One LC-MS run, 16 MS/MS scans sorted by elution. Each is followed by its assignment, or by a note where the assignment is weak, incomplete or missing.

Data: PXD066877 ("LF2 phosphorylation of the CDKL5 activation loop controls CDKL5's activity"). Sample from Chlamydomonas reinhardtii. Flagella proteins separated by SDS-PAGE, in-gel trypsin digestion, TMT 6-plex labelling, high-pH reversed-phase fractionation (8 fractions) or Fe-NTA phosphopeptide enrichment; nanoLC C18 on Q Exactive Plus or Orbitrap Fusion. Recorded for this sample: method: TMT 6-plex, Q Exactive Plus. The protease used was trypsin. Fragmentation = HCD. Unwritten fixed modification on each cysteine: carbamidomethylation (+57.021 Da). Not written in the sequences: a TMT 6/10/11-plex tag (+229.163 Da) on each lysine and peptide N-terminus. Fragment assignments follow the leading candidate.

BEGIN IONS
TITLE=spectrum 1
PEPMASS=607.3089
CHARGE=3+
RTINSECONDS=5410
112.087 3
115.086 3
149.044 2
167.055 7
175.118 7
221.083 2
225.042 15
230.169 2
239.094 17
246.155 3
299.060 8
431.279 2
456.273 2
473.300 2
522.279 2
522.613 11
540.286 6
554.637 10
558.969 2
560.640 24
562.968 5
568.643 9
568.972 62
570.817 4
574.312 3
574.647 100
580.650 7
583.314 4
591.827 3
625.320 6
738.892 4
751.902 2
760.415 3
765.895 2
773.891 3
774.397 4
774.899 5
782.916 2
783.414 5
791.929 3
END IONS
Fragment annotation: 175.118 y1, 246.155 y2, 473.300 b2, 591.827 b10 2+, 540.286 y5-H3PO4, 783.414 y7-H3PO4, 625.320 y13-H3PO4 2+, 456.273 b2-NH3, 583.314 b10-NH3 2+, 738.892 b13-H3PO4 2+, 574.647 precursor-H3PO4 3+, 112.087 imm R-NH3, 230.169 tag ion
Rank 1: SRPGSAGPSRPQS[Phospho]AR - probable
Theoretical neutral mass: 1818.9053 Da
Taxon: Chlamydomonas reinhardtii

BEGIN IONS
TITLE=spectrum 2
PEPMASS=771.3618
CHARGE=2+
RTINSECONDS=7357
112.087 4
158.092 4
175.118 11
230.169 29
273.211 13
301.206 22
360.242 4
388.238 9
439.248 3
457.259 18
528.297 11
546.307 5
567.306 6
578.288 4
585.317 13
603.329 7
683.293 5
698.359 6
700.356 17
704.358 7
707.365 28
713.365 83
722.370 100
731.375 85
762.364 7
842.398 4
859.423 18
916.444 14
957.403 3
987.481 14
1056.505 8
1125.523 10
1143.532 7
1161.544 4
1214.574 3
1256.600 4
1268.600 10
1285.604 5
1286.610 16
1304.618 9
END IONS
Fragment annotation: 175.118 y1, 578.288 y6, 762.364 y8, 859.423 y9, 916.444 y10, 987.481 y11, 301.206 b1, 388.238 b2, 683.293 b5, 158.092 y1-NH3, 842.398 y9-NH3, 1056.505 y12-H3PO4, 1143.532 y13-H3PO4, 457.259 b3-H3PO4, 528.297 b4-H3PO4, 585.317 b5-H3PO4, 273.211 a1, 360.242 a2, 722.370 precursor-H3PO4 2+, 112.087 imm R-NH3, 230.169 tag ion
Rank 1: ASS[Phospho]AGPPSGSATSR - confident
Theoretical neutral mass: 1540.7086 Da
Taxon: Chlamydomonas reinhardtii

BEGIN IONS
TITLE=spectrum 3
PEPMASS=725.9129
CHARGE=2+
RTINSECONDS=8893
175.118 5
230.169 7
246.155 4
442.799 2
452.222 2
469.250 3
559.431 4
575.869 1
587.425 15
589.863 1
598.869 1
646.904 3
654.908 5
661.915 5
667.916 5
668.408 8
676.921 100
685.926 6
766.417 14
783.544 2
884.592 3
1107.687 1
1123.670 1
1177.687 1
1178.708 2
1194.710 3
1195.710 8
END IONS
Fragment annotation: 175.118 y1, 246.155 y2, 587.425 b1, 783.544 b3, 884.592 b4, 442.799 b4 2+, 469.250 y5-H3PO4, 766.417 y8-H3PO4, 1107.687 b7-H3PO4, 589.863 b8-H3PO4 2+, 559.431 a1, 676.921 precursor-H3PO4 2+, 230.169 tag ion
Rank 1: KPVTPGS[Phospho]AR - confident
Theoretical neutral mass: 1449.8111 Da
Taxon: Chlamydomonas reinhardtii

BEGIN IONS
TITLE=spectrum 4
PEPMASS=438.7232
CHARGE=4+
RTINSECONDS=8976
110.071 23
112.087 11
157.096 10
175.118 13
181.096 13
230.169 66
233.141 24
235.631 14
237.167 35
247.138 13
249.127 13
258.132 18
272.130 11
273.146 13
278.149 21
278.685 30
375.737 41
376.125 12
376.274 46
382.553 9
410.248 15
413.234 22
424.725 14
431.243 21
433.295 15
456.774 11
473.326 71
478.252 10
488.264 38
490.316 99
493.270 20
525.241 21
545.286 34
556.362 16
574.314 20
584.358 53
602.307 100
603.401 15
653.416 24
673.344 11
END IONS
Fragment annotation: 376.274 y1, 473.326 y2, 237.167 y2 2+, 424.725 y5 2+, 431.243 b3, 488.264 b4, 545.286 b5, 602.307 b6, 673.344 b7, 556.362 y3-H3PO4, 278.685 y3-H3PO4 2+, 653.416 y4-H3PO4, 375.737 y5-H3PO4 2+, 413.234 b3-H2O, 574.314 a6, 376.125 internal-PPT[Phospho], 230.169 tag ion
Rank 1: GGSGGGAGSSPPT[Phospho]PK - confident
Theoretical neutral mass: 1750.8657 Da

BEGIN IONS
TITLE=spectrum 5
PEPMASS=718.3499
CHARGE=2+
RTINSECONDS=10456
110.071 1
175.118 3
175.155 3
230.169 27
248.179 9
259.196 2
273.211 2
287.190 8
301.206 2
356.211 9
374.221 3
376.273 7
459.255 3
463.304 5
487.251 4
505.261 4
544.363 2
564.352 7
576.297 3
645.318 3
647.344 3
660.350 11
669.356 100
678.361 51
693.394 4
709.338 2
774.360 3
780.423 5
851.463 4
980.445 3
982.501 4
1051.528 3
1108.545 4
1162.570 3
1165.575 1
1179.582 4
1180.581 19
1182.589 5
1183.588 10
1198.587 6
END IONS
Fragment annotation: 376.273 y1, 463.304 y2, 564.352 y3, 693.394 y4, 780.423 y5, 851.463 y6, 982.501 y7, 287.190 b1, 1051.528 y8-H3PO4, 356.211 b2-H3PO4, 487.251 b3-H3PO4, 645.318 b5-H3PO4, 774.360 b6-H3PO4, 259.196 a1, 669.356 precursor-H3PO4 2+, 709.338 precursor-H2O 2+, 230.169 tag ion
Rank 1: GS[Phospho]MASETSK - likely / GSMAS[Phospho]ETSK - unlikely
Taxon: Chlamydomonas reinhardtii

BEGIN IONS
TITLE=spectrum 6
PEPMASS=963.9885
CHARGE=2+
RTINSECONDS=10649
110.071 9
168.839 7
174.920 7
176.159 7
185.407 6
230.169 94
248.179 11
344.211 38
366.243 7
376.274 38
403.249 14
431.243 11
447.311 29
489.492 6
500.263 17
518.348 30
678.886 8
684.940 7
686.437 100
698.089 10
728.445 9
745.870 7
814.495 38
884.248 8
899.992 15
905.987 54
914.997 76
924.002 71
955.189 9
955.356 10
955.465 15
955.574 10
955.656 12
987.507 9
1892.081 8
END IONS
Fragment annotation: 376.274 y1, 447.311 y2, 518.348 y3, 686.437 y5, 814.495 y7, 344.211 b1, 431.243 b2, 500.263 b3-H3PO4, 403.249 a2, 914.997 precursor-H3PO4 2+, 955.465 precursor-NH3 2+, 230.169 tag ion
Rank 1: NSS[Phospho]GASGSGVGAPAAAK - possible / NSSGAS[Phospho]GSGVGAPAAAK - unlikely / NSSGASGS[Phospho]GVGAPAAAK - unlikely
Taxon: Chlamydomonas reinhardtii

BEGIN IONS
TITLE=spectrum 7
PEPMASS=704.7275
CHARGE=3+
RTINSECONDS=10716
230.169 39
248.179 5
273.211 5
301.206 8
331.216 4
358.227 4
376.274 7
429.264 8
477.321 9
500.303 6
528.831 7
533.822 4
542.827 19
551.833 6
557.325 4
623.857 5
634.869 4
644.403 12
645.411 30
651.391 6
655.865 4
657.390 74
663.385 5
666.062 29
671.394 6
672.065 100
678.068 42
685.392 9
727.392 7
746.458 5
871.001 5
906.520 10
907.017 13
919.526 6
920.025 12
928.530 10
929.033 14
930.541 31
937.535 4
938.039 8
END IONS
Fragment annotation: 376.274 y1, 477.321 y2, 645.411 y4, 746.458 y5, 930.541 y7, 644.403 y8 2+, 301.206 b1, 358.227 b2, 429.264 b3, 500.303 b4, 557.325 b5, 727.392 b7-H3PO4, 542.827 b8-H3PO4 2+, 634.869 b10-H3PO4 2+, 685.392 b11-H3PO4 2+, 273.211 a1, 672.065 precursor-H3PO4 3+, 230.169 tag ion
Rank 1: AGAAGTS[Phospho]KPSTPATK - likely / AGAAGT[Phospho]SKPSTPATK - unlikely
Taxon: Chlamydomonas reinhardtii

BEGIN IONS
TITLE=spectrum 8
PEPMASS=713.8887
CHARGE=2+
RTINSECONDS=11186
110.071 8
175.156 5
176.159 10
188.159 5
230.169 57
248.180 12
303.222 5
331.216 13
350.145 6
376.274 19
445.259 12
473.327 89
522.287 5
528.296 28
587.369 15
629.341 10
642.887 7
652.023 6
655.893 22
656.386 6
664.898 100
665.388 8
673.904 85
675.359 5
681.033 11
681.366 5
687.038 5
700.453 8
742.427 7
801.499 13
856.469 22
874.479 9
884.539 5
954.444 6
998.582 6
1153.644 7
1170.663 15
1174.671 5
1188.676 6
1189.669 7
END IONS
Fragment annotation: 376.274 y1, 473.327 y2, 587.369 y3, 700.453 y4, 801.499 y5, 331.216 b1, 445.259 b2, 954.444 b6, 884.539 y6-H3PO4, 998.582 y7-H3PO4, 528.296 b3-H3PO4, 629.341 b4-H3PO4, 742.427 b5-H3PO4, 856.469 b6-H3PO4, 303.222 a1, 664.898 precursor-H3PO4 2+, 230.169 tag ion
Rank 1: TNT[Phospho]TLNPK - confident
Theoretical neutral mass: 1425.7634 Da
Taxon: Chlamydomonas reinhardtii

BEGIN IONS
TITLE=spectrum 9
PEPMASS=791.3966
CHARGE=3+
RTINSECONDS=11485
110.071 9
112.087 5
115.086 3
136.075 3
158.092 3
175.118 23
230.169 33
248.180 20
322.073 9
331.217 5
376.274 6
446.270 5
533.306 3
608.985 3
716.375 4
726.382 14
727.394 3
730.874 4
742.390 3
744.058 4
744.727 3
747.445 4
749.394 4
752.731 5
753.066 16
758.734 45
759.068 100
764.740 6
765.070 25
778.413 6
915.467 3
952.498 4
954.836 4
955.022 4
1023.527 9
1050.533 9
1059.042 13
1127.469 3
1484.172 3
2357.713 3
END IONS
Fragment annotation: 175.118 y1, 446.270 y4, 331.217 b1, 533.306 b3, 778.413 b6, 1050.533 b10, 158.092 y1-NH3, 726.382 y7-H3PO4, 758.734 precursor-H3PO4 3+, 112.087 imm R-NH3, 230.169 tag ion, 759.068 precursor-H3PO4 3+ 13C
Rank 1: TTTGTSAGGSLAASRPNS[Phospho]ALSR - likely / TTTGTSAGGSLAAS[Phospho]RPNSALSR - unlikely
Taxon: Chlamydomonas reinhardtii

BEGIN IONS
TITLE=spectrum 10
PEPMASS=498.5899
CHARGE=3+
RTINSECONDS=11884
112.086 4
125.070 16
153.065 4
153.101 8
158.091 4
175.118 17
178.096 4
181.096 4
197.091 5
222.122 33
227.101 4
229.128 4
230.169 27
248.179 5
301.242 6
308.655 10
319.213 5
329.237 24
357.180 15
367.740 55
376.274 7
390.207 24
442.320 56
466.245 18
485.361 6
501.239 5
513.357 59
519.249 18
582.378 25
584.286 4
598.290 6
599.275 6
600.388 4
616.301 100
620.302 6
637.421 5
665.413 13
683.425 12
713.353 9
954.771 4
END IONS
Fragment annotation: 175.118 y1, 390.207 y4, 519.249 y5, 616.301 y6, 308.655 y6 2+, 713.353 y7, 357.180 y7 2+, 329.237 b1, 442.320 b2, 513.357 b3, 600.388 b4, 158.091 y1-NH3, 229.128 y2-NH3, 501.239 y5-H2O, 598.290 y6-H2O, 599.275 y6-NH3, 582.378 b4-H2O, 683.425 b5-H3PO4, 301.242 a1, 485.361 a3, 227.101 internal-PE, 112.086 imm R-NH3, 230.169 tag ion
Rank 1: VLAST[Phospho]PPEGSAR - confident
Theoretical neutral mass: 1492.7490 Da
Taxon: Chlamydomonas reinhardtii

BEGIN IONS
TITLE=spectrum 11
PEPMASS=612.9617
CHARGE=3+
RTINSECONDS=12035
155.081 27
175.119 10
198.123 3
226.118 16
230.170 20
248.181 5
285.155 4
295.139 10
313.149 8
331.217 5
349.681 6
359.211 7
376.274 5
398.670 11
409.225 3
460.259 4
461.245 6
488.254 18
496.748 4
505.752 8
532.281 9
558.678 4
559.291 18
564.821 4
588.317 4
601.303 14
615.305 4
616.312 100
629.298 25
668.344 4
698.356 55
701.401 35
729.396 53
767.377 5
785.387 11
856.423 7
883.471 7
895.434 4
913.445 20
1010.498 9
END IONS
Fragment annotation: 175.119 y1, 461.245 y4, 532.281 y5, 398.670 y7 2+, 359.211 b1, 488.254 b2, 559.291 b3, 616.312 b4, 729.396 b5, 883.471 b7, 601.303 y6-H3PO4, 698.356 y7-H3PO4, 349.681 y7-H3PO4 2+, 785.387 y8-H3PO4, 856.423 y9-H3PO4, 913.445 y10-H3PO4, 1010.498 y11-H3PO4, 505.752 y11-H3PO4 2+, 331.217 a1, 460.259 a2, 588.317 a4, 701.401 a5, 155.081 internal-PG, 226.118 internal-PGA, 313.149 internal-PGAS, 230.170 tag ion
Rank 1: EEAGLPGASPS[Phospho]ATNAR - confident
Theoretical neutral mass: 1835.8618 Da
Taxon: Chlamydomonas reinhardtii

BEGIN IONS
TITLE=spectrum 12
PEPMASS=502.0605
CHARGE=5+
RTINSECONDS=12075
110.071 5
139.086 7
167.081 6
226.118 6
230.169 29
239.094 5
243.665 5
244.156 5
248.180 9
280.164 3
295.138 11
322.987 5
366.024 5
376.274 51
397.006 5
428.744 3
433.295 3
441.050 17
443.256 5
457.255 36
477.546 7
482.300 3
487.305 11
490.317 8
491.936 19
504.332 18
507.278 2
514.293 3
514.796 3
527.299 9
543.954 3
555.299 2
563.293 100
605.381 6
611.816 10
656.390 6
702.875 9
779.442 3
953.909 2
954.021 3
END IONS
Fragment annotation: 376.274 y1, 504.332 y2, 605.381 y3, 779.442 y5, 428.744 b7 2+, 457.255 b8 2+, 563.293 b10 2+, 611.816 b11 2+, 487.305 y2-NH3, 244.156 y2-NH3 2+, 702.875 b13-H3PO4 2+, 226.118 internal-PQ, 230.169 tag ion
Rank 1: SSARPGAGPDPLS[Phospho]PQSSTQK - probable
Theoretical neutral mass: 2505.2630 Da
Taxon: Chlamydomonas reinhardtii

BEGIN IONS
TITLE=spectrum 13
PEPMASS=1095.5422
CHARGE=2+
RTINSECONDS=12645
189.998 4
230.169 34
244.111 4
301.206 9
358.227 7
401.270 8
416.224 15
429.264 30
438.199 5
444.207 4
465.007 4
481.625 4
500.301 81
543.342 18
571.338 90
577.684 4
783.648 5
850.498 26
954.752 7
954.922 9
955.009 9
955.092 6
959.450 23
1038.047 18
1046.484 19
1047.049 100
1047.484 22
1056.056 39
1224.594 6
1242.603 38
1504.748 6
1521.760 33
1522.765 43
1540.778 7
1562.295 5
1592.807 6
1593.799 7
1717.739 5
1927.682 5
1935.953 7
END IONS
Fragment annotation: 416.224 y4, 959.450 y11, 1046.484 y12, 1242.603 y14, 301.206 b1, 358.227 b2, 429.264 b3, 500.301 b4, 571.338 b5, 1224.594 y14-H2O, 1521.760 y17-H3PO4, 1592.807 y18-H3PO4, 850.498 b8-H3PO4, 401.270 a3, 543.342 a5, 230.169 tag ion, 1047.484 y12 13C, 1522.765 y17-H3PO4 13C, 1593.799 y18-H3PO4 13C
Rank 1: AGAAAPLS[Phospho]PVSPSGSGASPSGR - probable
Theoretical neutral mass: 2189.0681 Da
Taxon: Chlamydomonas reinhardtii

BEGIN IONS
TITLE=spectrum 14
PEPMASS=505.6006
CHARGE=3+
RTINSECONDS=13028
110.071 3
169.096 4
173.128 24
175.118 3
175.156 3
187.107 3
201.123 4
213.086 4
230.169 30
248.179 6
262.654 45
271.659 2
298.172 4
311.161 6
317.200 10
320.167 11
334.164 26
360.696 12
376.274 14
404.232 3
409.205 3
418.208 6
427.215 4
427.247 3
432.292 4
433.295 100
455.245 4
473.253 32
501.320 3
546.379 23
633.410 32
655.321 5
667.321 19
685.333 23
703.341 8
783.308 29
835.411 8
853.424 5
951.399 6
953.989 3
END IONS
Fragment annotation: 376.274 y1, 433.295 y2, 546.379 y3, 633.410 y4, 317.200 b1, 404.232 b2, 783.308 b5, 473.253 b3-H3PO4, 685.333 b5-H3PO4, 951.399 b7-H2O, 169.096 internal-VS-H2O, 173.128 internal-SL-CO, 187.107 internal-VS, 201.123 internal-SL, 213.086 internal-PD, 230.169 tag ion
Rank 1: SSS[Phospho]PDVSLGK - confident
Theoretical neutral mass: 1513.7795 Da
Taxon: Chlamydomonas reinhardtii

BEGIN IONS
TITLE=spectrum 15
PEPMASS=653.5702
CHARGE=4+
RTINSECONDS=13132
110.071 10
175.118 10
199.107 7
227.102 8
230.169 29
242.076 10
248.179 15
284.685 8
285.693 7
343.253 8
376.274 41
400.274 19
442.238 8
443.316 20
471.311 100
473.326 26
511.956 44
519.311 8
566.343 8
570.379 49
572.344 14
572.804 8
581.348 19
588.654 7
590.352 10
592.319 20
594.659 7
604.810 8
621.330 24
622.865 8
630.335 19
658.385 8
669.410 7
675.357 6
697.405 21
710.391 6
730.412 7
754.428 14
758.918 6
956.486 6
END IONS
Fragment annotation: 376.274 y1, 473.326 y2, 570.379 y3, 285.693 y3 2+, 630.335 y9 2+, 343.253 b1, 400.274 b2, 471.311 b3, 697.405 b5, 754.428 b6, 956.486 b8, 572.804 y8-H2O 2+, 581.348 y9-H3PO4 2+, 621.330 y9-H2O 2+, 443.316 a3, 669.410 a5, 199.107 internal-PE-CO, 227.102 internal-PE, 230.169 tag ion
Rank 1: LGAPEGSDGSAT[Phospho]PPRAST[Phospho]PPK - possible / LGAPEGSDGS[Phospho]ATPPRAST[Phospho]PPK - unlikely / LGAPEGSDGSAT[Phospho]PPRAS[Phospho]TPPK - unlikely / LGAPEGSDGSATPPRAS[Phospho]T[Phospho]PPK - unlikely
Taxon: Chlamydomonas reinhardtii

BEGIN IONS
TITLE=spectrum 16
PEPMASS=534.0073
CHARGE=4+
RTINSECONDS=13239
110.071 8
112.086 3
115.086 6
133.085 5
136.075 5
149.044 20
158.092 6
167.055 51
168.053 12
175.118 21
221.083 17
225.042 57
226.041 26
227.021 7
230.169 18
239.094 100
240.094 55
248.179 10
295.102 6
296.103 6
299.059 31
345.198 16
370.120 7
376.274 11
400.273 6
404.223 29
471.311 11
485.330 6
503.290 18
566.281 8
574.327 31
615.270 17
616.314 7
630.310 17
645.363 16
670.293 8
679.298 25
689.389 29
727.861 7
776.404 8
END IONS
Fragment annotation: 175.118 y1, 404.223 y4, 503.290 y5, 574.327 y6, 645.363 y7, 776.404 y8, 615.270 b8 2+, 679.298 b9 2+, 158.092 y1-NH3, 689.389 b4-H3PO4, 345.198 b4-H3PO4 2+, 566.281 b8-H3PO4 2+, 630.310 b9-H3PO4 2+, 670.293 b9-H2O 2+, 112.086 imm R-NH3, 136.075 imm Y, 230.169 tag ion
Rank 1: GRYT[Phospho]PSEEQMAAVSAAR - confident
Theoretical neutral mass: 2131.9925 Da
Taxon: Chlamydomonas reinhardtii